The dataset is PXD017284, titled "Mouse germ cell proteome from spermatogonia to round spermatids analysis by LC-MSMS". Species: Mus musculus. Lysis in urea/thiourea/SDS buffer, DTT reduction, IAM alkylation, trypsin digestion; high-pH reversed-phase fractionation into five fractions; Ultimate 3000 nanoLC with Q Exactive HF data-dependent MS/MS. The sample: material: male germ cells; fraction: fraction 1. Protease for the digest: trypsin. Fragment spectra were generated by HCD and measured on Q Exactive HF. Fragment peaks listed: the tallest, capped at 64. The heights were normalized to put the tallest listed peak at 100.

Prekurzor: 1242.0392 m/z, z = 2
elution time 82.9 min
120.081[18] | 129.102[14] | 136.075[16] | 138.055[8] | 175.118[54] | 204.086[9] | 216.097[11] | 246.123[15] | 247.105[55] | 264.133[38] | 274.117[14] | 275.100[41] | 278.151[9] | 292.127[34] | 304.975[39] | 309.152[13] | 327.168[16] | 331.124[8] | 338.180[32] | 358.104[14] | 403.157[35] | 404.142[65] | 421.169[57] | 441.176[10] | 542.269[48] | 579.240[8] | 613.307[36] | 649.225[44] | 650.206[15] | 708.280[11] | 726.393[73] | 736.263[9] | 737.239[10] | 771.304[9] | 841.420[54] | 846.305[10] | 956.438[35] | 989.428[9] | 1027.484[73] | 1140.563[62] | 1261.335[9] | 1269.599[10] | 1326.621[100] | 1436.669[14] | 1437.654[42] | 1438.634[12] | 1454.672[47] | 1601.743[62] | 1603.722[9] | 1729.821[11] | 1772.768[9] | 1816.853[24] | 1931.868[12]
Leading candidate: QYEMDSQFQGELADDLAGFYR - 99%
PTMs: none | Intensity explained: 81% | From protein: Aminopeptidase N (Anpep, P97449) | Residues: 175-195 | Taxon: Mus musculus
Identified fragments:
120.081  immonium F
136.075  immonium Y
175.118  y1
216.097  int. SQ
264.133  a2
274.117  b2-H2O
275.100  b2-NH3
292.127  b2
331.124  int. DSQ
338.180  y2
403.157  b3-H2O
404.142  b3-NH3
421.169  b3
542.269  y4
613.307  y5
649.225  b5-H2O
650.206  b5-NH3
726.393  y6
736.263  b6-H2O
737.239  b6-NH3
841.420  y7
956.438  y8
1027.484  y9
1140.563  y10
1269.599  y11
1326.621  y12
1436.669  y13-H2O
1437.654  y13-NH3
1454.672  y13
1601.743  y14
1729.821  y15
1816.853  y16
1931.868  y17